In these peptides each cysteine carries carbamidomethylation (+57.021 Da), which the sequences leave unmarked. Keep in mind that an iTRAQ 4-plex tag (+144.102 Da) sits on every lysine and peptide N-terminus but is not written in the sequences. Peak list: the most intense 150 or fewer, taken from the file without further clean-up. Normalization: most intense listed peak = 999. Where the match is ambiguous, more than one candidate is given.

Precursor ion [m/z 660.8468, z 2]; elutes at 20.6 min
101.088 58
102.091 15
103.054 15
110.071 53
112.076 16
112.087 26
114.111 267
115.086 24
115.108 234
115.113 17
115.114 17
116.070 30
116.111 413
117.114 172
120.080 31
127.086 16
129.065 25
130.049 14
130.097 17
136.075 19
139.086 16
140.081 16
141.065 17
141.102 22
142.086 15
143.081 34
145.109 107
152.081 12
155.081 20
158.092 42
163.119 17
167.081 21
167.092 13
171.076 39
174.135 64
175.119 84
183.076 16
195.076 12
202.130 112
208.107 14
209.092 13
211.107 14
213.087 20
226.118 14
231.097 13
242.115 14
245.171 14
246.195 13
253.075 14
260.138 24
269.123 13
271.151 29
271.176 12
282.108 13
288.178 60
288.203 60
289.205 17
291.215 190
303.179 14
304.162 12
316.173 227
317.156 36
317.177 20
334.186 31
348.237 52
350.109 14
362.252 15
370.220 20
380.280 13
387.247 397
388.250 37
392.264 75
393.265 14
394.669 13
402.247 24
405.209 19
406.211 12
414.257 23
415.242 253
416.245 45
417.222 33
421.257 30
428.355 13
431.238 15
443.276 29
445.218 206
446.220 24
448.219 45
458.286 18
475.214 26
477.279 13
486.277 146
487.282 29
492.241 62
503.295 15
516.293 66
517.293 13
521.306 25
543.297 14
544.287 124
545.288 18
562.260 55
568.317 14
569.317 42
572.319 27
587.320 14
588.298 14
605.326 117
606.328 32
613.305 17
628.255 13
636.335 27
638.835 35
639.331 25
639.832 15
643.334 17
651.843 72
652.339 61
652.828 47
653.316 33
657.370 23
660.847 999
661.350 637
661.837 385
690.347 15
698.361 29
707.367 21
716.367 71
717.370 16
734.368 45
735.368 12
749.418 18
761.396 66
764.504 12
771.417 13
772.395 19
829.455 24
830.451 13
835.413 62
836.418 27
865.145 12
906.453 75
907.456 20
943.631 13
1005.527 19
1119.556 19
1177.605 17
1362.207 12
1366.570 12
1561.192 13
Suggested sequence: GNVATEISTER
Est. probability: 0.99
Modified residues: only the fixed ones
Bonds covered: 10 of 10
From protein: Apolipoprotein B-100 (APOB, P04114)
Residues: 197-207
Protein's organism: Homo sapiens
Precursor neutral mass: 1319.679 Da
Residues whose order the peaks leave open: none
Ions assigned:
  660.847 parent++
  661.350 parent++ M+1
  116.111 reporter ion
  387.247 a_3
  114.111 reporter ion
  415.242 b_3
  115.108 reporter ion
  316.173 b_2
  445.218 y_8-NH3++
  117.114 reporter ion
  486.277 b_4
  605.326 y_5
  202.130 b_1
  145.109 intact tag
  175.119 y_1
  906.453 y_8
  651.843 parent-H2O++
  716.367 b_6
  174.135 a_1
  835.413 y_7
  492.241 y_4
  652.339 parent-H2O++ M+1
  288.178 a_2
  734.368 y_6
  416.245 b_3 M+1
  158.092 y_1-NH3
  569.317 b_5-H2O
  388.250 a_3 M+1
  606.328 y_5 M+1
  698.361 b_6-H2O
  487.282 b_4 M+1
  836.418 y_7 M+1
  112.087 immonium R-NH3
  475.214 y_4-NH3
  829.455 b_7
  213.087 internal TE-H2O
  317.177 b_2 M+1
  907.456 y_8 M+1
  405.209 y_3
  1005.527 y_9
  1119.556 y_10
  458.286 a_4
  115.113 reporter ion
  115.114 reporter ion
  717.370 b_6 M+1
  587.320 b_5
  588.298 y_5-NH3
  830.451 b_7 M+1
  231.097 internal TE
  735.368 y_6 M+1
  304.162 y_2

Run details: The sample was prepared from Homo sapiens. Cleaved with trypsin. Peptides were fragmented with HCD and the spectra were recorded on LTQ Orbitrap.